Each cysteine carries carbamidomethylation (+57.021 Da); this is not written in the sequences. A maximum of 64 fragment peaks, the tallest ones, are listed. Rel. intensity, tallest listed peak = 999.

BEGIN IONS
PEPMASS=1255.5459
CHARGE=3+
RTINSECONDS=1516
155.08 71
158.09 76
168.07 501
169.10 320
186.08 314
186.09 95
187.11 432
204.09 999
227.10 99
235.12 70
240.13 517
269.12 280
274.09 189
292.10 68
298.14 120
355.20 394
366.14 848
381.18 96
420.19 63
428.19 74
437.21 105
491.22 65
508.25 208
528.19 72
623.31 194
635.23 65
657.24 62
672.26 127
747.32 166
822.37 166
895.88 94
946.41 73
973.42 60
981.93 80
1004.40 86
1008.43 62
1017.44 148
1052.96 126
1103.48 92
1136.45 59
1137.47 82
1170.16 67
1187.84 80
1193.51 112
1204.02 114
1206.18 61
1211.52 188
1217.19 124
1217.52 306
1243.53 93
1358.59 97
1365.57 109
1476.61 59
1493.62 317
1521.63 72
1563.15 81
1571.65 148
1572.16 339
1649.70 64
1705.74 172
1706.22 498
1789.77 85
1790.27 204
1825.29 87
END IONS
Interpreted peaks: {"y(2) +AP": 187.11, "y(4) +PA": 355.20, "y(7) +PGN": 623.31, "y(14)": 1358.59, "y(36)^2": 1790.27, "y(37)^3 +A": 1217.52, "b(2) +NA": 186.09, "b(5) +GNA": 428.19, "b(7) +ED": 672.26, "b(11)": 1136.45, "b(13) +TQ": 1365.57, "b(14) +Q": 1493.62, "b(14)^2": 747.32, "b(17)^2 +PEA": 895.88, "b(18)^2 +T": 946.41, "b(19)^2 +A": 981.93, "b(20)^2 +A": 1017.44, "b(21)^2 +A": 1052.96, "b(22)^2 +T": 1103.48, "b(24)^2 +SN": 1204.02, "b(31)^2": 1571.65, "b(36)^2": 1789.77, "b(37)^2 +A": 1825.29, "y(2)-H2O": 169.10, "y(3)-H2O": 240.13, "y(13)-H2O": 1243.53, "b(14)-NH3": 1476.61, "b(20)-H2O^2": 1008.43, "b(31)-NH3^2": 1563.15, "a(2)": 158.09, "int PGN": 269.12, "int PEA": 298.14, "int PGNPA": 437.21, "int PGNPAA": 508.25, "int PSSM(+15.99)TD": 635.23, "b(31)^2 13C": 1572.16}
Proposed peptide: NAGNAEDPHTETQQPEATAAATSNPSSM(+15.99)TDTPGNPAAP
Estimated probability: 0.90
Calculated monoisotopic mass: 3763.6140 Da
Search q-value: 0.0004
Precursor neutral mass: 3763.616 Da
Order not fixed by the main ion series: G3-A5, E6-D7, P8-E11, T12-Q13, P15-A17, S23-N24, P25-T31, P32-N34, P35-A36

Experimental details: Proteins were digested with trypsin. Ion dissociation was performed by HCD.